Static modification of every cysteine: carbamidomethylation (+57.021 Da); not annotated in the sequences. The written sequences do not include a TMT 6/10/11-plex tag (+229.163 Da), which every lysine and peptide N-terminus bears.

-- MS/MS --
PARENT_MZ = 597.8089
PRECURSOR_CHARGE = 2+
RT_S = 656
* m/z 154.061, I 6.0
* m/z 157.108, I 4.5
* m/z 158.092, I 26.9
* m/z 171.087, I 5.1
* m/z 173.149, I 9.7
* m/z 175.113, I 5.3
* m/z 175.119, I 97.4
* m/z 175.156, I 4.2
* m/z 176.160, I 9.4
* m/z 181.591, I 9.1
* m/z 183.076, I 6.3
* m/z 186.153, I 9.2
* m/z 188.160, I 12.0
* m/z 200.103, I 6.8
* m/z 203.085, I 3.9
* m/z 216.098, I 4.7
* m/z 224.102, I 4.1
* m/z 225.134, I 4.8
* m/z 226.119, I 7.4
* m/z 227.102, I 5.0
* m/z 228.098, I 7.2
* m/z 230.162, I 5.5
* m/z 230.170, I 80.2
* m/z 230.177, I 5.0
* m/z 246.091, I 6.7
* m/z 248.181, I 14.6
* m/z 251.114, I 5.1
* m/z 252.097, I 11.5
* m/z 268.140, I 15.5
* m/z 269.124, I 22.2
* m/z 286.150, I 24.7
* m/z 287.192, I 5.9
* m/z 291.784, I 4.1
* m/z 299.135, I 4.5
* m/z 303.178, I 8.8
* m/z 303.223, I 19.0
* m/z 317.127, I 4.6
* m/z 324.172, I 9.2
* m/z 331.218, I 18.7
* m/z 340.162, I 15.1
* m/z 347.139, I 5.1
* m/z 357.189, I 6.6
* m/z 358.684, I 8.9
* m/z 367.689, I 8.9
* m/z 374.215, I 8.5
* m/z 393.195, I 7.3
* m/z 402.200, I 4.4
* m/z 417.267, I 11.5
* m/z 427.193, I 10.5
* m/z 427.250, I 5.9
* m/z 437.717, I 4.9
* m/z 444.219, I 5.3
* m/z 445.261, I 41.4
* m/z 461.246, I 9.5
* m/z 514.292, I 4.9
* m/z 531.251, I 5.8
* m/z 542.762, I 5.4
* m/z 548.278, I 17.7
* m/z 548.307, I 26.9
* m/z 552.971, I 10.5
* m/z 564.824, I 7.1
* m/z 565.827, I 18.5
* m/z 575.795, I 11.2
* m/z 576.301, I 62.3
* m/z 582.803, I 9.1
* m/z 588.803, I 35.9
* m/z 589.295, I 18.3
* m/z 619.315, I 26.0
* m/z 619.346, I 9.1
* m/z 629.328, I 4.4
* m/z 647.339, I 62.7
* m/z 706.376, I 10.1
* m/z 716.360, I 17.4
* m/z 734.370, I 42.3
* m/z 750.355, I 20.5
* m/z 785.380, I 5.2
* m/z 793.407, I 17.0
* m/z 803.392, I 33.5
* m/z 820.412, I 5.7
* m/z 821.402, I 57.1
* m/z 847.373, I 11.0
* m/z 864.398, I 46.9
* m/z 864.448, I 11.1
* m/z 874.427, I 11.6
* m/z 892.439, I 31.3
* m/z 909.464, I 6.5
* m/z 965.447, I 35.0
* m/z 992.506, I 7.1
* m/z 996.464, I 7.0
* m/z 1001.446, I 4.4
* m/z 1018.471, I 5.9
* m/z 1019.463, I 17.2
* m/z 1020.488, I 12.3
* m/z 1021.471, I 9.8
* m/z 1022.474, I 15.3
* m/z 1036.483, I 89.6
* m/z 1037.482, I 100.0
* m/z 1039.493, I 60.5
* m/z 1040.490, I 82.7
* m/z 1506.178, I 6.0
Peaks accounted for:
157.108 y(1)-18
158.092 y(1)-17
175.119 y(1)
200.103 internal-AQ
203.085 internal-MA
230.170 intact tag
246.091 internal-NM
286.150 y(2)-17
303.178 y(2)
303.223 a(1)
317.127 internal-NMA
331.218 b(1)
357.189 y(3)-17
374.215 y(3)
417.267 a(2)
427.250 b(2)-18
444.219 y(4)-17
445.261 b(2)
461.246 y(4)
531.251 y(5)-17
548.278 y(5)
548.307 a(3)
576.301 b(3)
588.803 prec-18^2
589.295 prec-17^2
619.315 y(6)
619.346 a(4)
629.328 b(4)-18
647.339 b(4)
706.376 a(5)
716.360 b(5)-18
734.370 b(5)
750.355 y(7)
793.407 a(6)
803.392 b(6)-18
821.402 b(6)
847.373 y(8)-17
864.398 y(8)
864.448 a(7)
874.427 b(7)-18
892.439 b(7)
Top hit: TNMASSAQR
P(correct): 0.99
Calculated monoisotopic mass: 1193.6026 Da
Precursor error: +0.6 ppm
Backbone bonds with an ion: 8 of 8
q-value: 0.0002
Source protein: Centrin 2 (Cetn2, G3V9W0)

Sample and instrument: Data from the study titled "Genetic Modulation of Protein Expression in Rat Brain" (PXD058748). organism=Rattus norvegicus. The peptides result from digestion with trypsin. Setup: Orbitrap Fusion, HCD.